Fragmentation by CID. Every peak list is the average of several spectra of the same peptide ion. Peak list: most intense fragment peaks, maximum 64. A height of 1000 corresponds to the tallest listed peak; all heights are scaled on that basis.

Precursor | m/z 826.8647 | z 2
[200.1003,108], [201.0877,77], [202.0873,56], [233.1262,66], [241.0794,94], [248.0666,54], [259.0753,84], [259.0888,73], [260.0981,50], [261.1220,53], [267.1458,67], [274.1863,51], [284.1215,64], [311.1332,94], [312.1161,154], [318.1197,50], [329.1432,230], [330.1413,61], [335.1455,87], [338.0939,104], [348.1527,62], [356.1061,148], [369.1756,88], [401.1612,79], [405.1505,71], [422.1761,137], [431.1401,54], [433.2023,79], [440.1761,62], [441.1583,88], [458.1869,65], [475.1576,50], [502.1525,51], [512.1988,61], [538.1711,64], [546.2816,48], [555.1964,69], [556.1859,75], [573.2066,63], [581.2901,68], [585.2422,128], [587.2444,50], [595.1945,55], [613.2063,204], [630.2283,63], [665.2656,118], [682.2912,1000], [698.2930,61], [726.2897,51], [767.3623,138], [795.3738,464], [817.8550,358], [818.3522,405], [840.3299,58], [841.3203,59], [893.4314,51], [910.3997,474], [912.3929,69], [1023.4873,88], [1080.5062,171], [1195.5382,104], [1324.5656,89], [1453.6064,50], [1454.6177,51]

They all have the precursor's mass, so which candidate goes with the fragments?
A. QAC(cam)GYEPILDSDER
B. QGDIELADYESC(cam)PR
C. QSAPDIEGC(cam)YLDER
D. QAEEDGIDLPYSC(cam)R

Answer: D
For the b and y ions, the match counts are 2 for A, 0 for B, 1 for C and 16 for D.

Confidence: almost certain
Annotation: 200.10 b2; 201.09 int(AE); 233.13 int(PY-CO); 241.08 int(EE-H2O); 248.07 int(SC(cam)); 259.09 int(EE); 261.12 int(PY); 311.13 b3-H2O; 312.12 b3-NH3; 318.12 y2-NH3; 329.14 b3; 330.14 int(PYS-H2O); 335.15 y2; 348.15 int(PYS); 401.16 int(DGID); 405.15 y3-NH3; 422.18 y3; 431.14 int(EEDG); 440.18 b4-H2O; 441.16 b4-NH3; 458.19 b4; 555.20 b5-H2O; 556.19 b5-NH3; 573.21 b5; 585.24 y4; 613.21 b6-NH3; 630.23 b6; 665.27 y5-NH3; 682.29 y5; 726.29 b7-NH3; 795.37 y6; 817.86 precursor-H2O 2+; 818.35 precursor-NH3 2+; 840.33 b8-H2O; 841.32 b8-NH3; 910.40 y7; 1023.49 y8; 1080.51 y9; 1195.54 y10; 1324.57 y11; 1453.61 y12; 1454.62 y12 isotope